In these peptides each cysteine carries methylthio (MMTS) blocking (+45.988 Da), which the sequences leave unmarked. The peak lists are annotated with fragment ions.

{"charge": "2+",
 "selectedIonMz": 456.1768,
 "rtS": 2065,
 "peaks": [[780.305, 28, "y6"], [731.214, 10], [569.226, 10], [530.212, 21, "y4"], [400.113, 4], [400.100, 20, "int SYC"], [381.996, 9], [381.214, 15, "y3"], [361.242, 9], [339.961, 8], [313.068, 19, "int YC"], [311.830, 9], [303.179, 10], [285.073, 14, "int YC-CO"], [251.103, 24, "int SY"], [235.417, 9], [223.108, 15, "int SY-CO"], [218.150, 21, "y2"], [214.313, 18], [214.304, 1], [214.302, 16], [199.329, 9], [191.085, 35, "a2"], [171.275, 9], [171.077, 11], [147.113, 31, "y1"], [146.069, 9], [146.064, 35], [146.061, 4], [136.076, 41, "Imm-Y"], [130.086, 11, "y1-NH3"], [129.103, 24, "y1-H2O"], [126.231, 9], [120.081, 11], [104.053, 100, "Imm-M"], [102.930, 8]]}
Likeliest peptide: MSYCYAK (0.99)
Mods: only the fixed ones
Molecular formula: C39H58N8O11S3
Matched intensity: 66%
Bond coverage: 5 of 6
Protein match: Fibrillin-1 (Fbn1, Q61554)
Protein's organism: Mus musculus

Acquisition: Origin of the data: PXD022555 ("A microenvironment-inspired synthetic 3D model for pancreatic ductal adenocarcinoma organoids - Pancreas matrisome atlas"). The sample is from Mus musculus. Conditions of this sample: strain: C57BL/6; material: pancreas; health: normal; extract: extracellular matrix proteins. The enzyme used for digestion was trypsin. Spectra were acquired on Q Exactive HF-X.